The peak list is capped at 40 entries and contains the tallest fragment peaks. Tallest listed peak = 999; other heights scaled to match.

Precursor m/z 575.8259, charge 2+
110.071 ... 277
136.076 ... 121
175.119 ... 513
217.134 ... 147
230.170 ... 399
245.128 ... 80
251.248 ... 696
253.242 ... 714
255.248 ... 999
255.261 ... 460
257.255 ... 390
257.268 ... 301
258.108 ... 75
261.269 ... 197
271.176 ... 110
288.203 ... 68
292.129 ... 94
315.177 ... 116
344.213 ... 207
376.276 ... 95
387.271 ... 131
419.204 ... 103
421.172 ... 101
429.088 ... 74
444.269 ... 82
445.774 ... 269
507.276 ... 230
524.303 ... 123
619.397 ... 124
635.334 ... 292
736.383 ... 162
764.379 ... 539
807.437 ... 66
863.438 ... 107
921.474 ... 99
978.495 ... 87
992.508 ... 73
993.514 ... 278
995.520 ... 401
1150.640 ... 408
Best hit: [TMT6plex]-NYQEVLR [99%]
Modifications: a TMT 6/10/11-plex tag on the N-terminus | Monoisotopic mass: 1149.6345 Da | Share of listed intensity explained: 34% | Backbone bonds with an ion: 6 of 6 | Neutral mass: 1149.637 Da | Order not shown by the fragments: none
Identified fragments: b4 764.379; y1 175.119; prec 1150.640; intact tag 230.170; b3 635.334; b2 507.276; b1 344.213; a4 736.383; y3 387.271; imm Y 136.076; y2-NH3 271.176; YQE internal 421.172; y2 288.203; y6 807.437

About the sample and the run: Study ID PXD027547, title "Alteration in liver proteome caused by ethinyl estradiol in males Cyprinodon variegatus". Organism of origin: Cyprinodon variegatus. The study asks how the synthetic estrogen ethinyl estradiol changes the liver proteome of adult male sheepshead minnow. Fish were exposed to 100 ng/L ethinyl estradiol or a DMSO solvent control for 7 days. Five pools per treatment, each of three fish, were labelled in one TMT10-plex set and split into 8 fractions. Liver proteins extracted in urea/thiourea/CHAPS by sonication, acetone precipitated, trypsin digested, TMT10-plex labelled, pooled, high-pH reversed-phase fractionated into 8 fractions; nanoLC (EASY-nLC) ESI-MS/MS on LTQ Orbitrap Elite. Conditions of this sample: run type: fraction series; material: liver; sex: male; TMT mix: 5 ethinyl estradiol 100 ng/L pools and 5 solvent control (DMSO) pools; time: 7 days exposure. Digested with trypsin. Mass spectrometer: LTQ Orbitrap Elite.